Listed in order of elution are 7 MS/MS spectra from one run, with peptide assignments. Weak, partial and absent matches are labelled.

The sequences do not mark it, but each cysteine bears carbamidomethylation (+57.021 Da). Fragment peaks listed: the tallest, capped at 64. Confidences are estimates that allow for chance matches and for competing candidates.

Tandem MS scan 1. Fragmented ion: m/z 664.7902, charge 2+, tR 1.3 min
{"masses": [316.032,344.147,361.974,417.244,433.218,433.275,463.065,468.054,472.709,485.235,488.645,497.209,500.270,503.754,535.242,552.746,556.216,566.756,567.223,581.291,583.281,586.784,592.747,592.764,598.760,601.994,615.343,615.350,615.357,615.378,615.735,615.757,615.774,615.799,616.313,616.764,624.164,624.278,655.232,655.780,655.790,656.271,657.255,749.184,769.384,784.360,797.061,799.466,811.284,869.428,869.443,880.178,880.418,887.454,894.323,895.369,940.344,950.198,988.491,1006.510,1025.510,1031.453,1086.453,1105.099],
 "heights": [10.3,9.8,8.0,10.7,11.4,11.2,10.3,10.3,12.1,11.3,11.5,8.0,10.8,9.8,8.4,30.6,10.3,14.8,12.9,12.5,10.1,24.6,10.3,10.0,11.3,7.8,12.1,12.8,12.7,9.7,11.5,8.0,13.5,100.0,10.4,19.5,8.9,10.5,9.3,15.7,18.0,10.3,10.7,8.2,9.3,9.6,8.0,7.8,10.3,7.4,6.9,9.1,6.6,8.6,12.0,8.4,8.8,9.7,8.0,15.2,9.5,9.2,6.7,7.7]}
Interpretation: SHHANS[+79.9663]PTAGAAK (prob. 90%) or S[+79.9663]HHANSPTAGAAK (prob. 5%)
Calculated mass: 1327.5670 Da; Cleavages seen: 5 of 12; Protein match: Microtubule-associated protein RP/EB family member 2 (MAPRE2, Q15555); Neutral mass: 1327.566 Da; Residues whose order the peaks leave open: S1-H2, H3-S6, A9-A11, A12-K13
Ions assigned, assuming the first:
m/z 344.147: b3-H2O
m/z 417.244: y5
m/z 503.754: y11-H3PO4++
m/z 552.746: y11++
m/z 556.216: b11++
m/z 615.343: y7
m/z 615.799: precursor-H3PO4++
m/z 655.780: precursor-H2O++
m/z 656.271: precursor-NH3++
m/z 811.284: b7
m/z 869.443: y10-H3PO4
m/z 894.323: b8-H2O
m/z 1006.510: y11-H3PO4

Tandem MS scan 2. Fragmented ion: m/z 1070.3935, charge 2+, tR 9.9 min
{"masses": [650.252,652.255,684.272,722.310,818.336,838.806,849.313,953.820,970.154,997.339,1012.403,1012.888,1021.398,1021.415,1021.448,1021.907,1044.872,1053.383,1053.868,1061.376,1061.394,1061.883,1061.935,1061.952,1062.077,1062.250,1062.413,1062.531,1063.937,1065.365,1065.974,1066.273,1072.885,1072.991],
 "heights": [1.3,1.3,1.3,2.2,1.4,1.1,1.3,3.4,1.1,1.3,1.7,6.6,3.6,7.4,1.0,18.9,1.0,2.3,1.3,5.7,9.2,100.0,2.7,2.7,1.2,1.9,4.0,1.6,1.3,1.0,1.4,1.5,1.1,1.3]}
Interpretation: QNGSNDSDRYS[+79.9663]DNEEDSK (prob. 20%) or QNGSNDSDRY[+79.9663]SDNEEDSK (prob. 15%) or QNGS[+79.9663]NDSDRYSDNEEDSK (prob. 10%) or QNGSNDS[+79.9663]DRYSDNEEDSK (prob. 10%) or something else (prob. 45%)
Neutral mass: 2138.772 Da
Ions assigned, assuming the first:
m/z 953.820: b16++
m/z 997.339: b17++
m/z 1021.398: precursor-H3PO4++
m/z 1061.394: precursor-H2O++
m/z 1061.883: precursor-NH3++

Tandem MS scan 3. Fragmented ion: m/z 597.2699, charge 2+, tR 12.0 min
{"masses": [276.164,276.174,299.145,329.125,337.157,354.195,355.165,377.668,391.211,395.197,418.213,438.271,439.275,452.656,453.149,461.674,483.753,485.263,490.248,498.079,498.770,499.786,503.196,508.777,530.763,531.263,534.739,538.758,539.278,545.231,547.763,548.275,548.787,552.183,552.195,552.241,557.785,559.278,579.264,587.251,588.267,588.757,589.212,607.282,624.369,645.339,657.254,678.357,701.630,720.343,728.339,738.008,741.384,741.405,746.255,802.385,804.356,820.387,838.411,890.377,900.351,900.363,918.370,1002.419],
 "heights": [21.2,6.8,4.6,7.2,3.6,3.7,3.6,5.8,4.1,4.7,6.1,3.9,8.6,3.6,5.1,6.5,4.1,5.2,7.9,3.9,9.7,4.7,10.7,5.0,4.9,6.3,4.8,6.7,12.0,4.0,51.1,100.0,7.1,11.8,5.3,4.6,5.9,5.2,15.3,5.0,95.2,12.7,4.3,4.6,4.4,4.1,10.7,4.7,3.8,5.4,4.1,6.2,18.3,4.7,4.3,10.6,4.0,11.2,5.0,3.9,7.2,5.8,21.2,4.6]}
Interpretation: ERS[+79.9663]PGPVDTR (prob. 90%)
Calculated mass: 1192.5238 Da; Cleavages seen: 2 of 9; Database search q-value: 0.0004; Protein match: Isoform 2 of Voltage-dependent calcium channel beta subunit-associated regulatory protein (CBARP, Q8N350-4); Neutral mass: 1192.525 Da; Residues whose order the peaks leave open: E1-S3, P4-D8, T9-R10
Ions assigned:
m/z 276.164: y2
m/z 355.165: b3-H3PO4
m/z 453.149: b3
m/z 483.753: y9-H3PO4++
m/z 548.275: precursor-H3PO4++
m/z 588.267: precursor-H2O++
m/z 588.757: precursor-NH3++
m/z 589.212: b5-H2O
m/z 741.384: y7
m/z 820.387: b8-H3PO4
m/z 890.377: y8-H2O
m/z 900.363: b8-H2O
m/z 918.370: b8

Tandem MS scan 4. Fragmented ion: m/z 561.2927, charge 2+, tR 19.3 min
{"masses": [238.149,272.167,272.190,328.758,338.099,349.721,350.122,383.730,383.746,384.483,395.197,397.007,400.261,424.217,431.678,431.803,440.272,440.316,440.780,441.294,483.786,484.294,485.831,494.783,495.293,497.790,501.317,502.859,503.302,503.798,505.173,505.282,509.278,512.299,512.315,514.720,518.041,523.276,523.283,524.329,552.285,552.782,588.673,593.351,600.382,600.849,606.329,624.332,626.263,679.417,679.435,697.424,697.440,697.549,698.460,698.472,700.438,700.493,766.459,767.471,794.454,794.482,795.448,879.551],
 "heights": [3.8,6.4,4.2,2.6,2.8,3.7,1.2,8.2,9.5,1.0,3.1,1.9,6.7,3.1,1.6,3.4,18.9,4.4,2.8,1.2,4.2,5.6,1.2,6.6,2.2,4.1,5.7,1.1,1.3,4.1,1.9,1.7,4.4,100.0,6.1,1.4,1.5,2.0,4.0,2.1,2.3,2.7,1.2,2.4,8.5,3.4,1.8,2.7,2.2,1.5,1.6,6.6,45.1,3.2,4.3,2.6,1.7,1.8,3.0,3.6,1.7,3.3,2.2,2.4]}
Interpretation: GSLS[+79.9663]PVTKPR (prob. 99%)
Calculated mass: 1120.5642 Da; Cleavages seen: 5 of 9; Protein match: Glutamate receptor-interacting protein 1 (GRIP1, Q9Y3R0); Neutral mass: 1120.571 Da; Residues whose order the peaks leave open: G1-S4, P9-R10
Ions assigned:
m/z 272.167: y2
m/z 383.730: y7-H3PO4++
m/z 400.261: y3
m/z 424.217: b5-H3PO4
m/z 440.272: y8-H3PO4++
m/z 483.786: y9-H3PO4++
m/z 484.294: y4-NH3
m/z 501.317: y4
m/z 512.299: precursor-H3PO4++
m/z 523.283: b6-H3PO4
m/z 552.285: precursor-H2O++
m/z 552.782: precursor-NH3++
m/z 600.382: y5
m/z 624.332: b7-H3PO4
m/z 679.417: y6-H2O
m/z 697.440: y6
m/z 766.459: y7-H3PO4
m/z 879.551: y8-H3PO4

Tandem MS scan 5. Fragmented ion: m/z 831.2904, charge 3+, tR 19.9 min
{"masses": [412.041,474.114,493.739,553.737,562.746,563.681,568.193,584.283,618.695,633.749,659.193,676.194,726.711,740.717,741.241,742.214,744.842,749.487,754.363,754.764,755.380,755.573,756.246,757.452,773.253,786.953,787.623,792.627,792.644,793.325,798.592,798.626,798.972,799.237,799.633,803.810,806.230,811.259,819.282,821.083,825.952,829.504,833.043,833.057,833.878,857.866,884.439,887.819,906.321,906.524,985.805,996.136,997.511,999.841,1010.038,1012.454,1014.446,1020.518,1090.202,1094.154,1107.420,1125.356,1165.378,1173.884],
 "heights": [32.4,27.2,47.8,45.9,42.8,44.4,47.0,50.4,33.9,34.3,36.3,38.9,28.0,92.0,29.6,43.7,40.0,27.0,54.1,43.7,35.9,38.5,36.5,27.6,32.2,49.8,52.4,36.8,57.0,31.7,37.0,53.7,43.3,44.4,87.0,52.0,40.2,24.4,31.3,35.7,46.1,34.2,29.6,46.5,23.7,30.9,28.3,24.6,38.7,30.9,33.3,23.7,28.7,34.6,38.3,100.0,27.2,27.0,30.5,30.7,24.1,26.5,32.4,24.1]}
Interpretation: EDRENS[+79.9663]DDT[+79.9663]EEEEEEVSYK (prob. 90%)
Calculated mass: 2490.8473 Da; Cleavages seen: 4 of 18; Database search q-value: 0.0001; Protein match: Zinc finger protein 652 (ZNF652, Q9Y2D9); Neutral mass: 2490.849 Da; Residues whose order the peaks leave open: E1-S6, D7-E10, E14-K19
Ions assigned:
m/z 562.746: y9-NH3++
m/z 676.194: b10++
m/z 740.717: b11++
m/z 754.363: y6
m/z 756.246: b12-H3PO4++
m/z 798.626: precursor-H3PO4+++
m/z 811.259: b6
m/z 1012.454: y8

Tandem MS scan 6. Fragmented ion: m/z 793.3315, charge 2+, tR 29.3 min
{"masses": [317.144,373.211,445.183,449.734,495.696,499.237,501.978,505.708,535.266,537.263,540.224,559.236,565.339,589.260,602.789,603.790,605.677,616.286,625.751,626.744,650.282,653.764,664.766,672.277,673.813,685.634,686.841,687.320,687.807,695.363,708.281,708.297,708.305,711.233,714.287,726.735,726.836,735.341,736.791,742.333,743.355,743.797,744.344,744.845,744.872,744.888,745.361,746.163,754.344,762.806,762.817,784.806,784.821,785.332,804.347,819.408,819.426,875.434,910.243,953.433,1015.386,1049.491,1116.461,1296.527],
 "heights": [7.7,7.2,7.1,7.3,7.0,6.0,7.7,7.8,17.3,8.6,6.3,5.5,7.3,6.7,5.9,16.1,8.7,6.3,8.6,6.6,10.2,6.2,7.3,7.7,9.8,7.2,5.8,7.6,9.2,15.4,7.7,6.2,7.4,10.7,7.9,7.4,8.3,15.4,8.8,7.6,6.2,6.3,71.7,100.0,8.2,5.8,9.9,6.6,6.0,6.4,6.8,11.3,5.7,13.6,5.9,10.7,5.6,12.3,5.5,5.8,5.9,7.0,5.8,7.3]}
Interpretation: LGSGGS[+79.9663]GDGPSVSWSR (prob. 80%) or LGS[+79.9663]GGSGDGPSVSWSR (prob. 10%)
Protein match: Centrosomal protein CCDC61 (CCDC61, Q9Y6R9); Neutral mass: 1584.648 Da
Ions assigned, assuming the first:
m/z 535.266: y4
m/z 664.766: y13++
m/z 687.807: y15-H3PO4++
m/z 708.281: y14++
m/z 711.233: b8
m/z 736.791: y15++
m/z 744.344: precursor-H3PO4++
m/z 744.845: precursor-H3PO4++ iso1
m/z 784.821: precursor-NH3++
m/z 875.434: y8
m/z 953.433: b12-H3PO4

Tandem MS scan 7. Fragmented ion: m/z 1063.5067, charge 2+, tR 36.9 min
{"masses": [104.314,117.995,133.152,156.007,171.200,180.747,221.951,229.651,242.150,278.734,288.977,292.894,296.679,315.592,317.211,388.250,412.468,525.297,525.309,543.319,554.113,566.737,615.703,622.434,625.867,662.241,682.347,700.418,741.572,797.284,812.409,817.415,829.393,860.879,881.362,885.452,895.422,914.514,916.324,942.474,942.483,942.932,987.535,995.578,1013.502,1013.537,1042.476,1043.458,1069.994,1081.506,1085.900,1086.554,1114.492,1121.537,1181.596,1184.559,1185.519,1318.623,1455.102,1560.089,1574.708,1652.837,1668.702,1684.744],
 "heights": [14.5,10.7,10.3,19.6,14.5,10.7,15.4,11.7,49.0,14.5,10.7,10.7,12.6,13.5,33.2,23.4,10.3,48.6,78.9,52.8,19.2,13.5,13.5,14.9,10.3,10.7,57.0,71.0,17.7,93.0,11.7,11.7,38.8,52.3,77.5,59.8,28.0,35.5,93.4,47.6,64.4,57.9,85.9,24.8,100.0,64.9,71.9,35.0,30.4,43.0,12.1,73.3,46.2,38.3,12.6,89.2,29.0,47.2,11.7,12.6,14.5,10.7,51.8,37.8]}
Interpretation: GAILSEEELAAM[+15.9949]SPT[+79.9663]AAAVAK (prob. 50%) or GAILSEEELAAM[+15.9949]S[+79.9663]PTAAAVAK (prob. 40%)
Protein match: Nucleoprotein TPR (TPR, P12270); Neutral mass: 2124.999 Da
Ions assigned, assuming the first:
m/z 242.150: b3
m/z 388.250: y4
m/z 682.347: b7-H2O
m/z 829.393: b8
m/z 895.422: y9
m/z 942.474: b9
m/z 942.932: y18++
m/z 1013.502: b10
m/z 1042.476: y10
m/z 1086.554: y12-H3PO4
m/z 1184.559: y12
m/z 1318.623: b13
m/z 1684.744: y16

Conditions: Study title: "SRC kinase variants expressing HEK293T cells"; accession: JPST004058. Sample origin: Homo sapiens. Experimental condition: strain: HEK293T; material: cell lysate; extract: TiO2 phosphopeptide enrichment. Proteolysis: trypsin.